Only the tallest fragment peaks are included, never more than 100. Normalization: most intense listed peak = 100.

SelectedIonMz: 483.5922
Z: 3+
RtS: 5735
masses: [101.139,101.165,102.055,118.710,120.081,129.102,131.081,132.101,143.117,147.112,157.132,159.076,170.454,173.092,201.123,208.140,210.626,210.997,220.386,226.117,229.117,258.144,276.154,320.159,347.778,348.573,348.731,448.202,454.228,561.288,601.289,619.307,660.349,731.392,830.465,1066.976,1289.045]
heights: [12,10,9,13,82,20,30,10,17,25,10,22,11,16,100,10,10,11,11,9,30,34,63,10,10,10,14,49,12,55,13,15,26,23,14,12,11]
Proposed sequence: DLATAFVAVLGN(deam)EK
Reliability: 99%
Modified residues: deamidation on N12 | Chemical formula: C65H105N15O22 | Monoisotopic mass: 1447.7559 Da | Precursor error: -0.8 ppm | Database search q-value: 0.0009 | Protein's organism: Marchantia polymorpha
Peaks accounted for: y1 147.112, y2 276.154, y4 448.202, y5 561.288, y6 660.349, y7 731.392, y8 830.465, b2 229.117, b6 619.307, y1-H2O 129.102, y2-H2O 258.144, b5-H2O 454.228, b6-H2O 601.289, a2 201.123, int AT 173.092, int TAF 320.159, imm E 102.055, imm F 120.081

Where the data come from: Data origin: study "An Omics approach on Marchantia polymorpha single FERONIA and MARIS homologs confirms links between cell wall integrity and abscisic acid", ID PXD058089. The sample derives from Marchantia polymorpha. Recorded for this sample: run type: fraction series; material: thallus with rhizoids; pooled conditions: Tak-1, Tak-2, Mpfer-1, Mpmri-1; extract: strong cation exchange fractionation; fraction: SCX fraction 6. The proteins underwent trypsin digestion. Mass spectrometer: Q Exactive Plus. Fragmentation method: HCD.